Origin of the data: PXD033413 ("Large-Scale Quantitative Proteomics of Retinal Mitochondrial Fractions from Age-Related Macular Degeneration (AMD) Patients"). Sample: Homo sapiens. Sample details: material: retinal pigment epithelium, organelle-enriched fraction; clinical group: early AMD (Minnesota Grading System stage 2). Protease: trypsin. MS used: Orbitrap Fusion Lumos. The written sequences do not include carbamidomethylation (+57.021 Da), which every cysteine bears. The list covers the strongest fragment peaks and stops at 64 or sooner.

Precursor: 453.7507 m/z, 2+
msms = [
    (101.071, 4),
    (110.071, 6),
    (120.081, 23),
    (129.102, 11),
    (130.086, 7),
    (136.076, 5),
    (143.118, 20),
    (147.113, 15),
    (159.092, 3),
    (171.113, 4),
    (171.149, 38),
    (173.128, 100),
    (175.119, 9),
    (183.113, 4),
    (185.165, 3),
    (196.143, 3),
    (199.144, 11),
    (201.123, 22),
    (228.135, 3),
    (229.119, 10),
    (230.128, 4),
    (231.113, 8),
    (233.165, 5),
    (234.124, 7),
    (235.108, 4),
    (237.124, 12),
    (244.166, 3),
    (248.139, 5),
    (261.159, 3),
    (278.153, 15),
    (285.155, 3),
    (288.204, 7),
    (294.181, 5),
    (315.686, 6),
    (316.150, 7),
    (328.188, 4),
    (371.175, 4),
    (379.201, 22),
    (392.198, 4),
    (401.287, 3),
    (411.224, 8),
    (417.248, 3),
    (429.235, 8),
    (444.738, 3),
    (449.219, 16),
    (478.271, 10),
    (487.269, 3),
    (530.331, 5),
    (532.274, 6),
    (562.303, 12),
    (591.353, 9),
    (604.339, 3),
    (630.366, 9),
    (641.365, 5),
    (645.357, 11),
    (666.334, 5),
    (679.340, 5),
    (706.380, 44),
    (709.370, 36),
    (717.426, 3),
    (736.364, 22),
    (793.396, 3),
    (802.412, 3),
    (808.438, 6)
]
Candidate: SLDLVTMK, probability 0.99
Modified residues: none; Chemical formula: C39H71N9O13S; Monoisotopic mass: 905.4892 Da; Precursor mass error: -2.6 ppm; Share of listed intensity explained: 44%; Bond coverage: 6 of 7; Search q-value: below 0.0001; Observed mass: 905.487 Da; Order taken from the database: S1-L2
Peak assignments: 129.102 -> y1-H2O+; 130.086 -> y1-NH3+; 147.113 -> y1+; 173.128 -> a2+; 183.113 -> b2-H2O+; 201.123 -> b2+; 229.119 -> internal LD; 278.153 -> y2+; 316.150 -> b3+; 328.188 -> internal DLV; 379.201 -> y3+; 411.224 -> b4-H2O+; 429.235 -> b4+; 478.271 -> y4+; 591.353 -> y5+; 706.380 -> y6+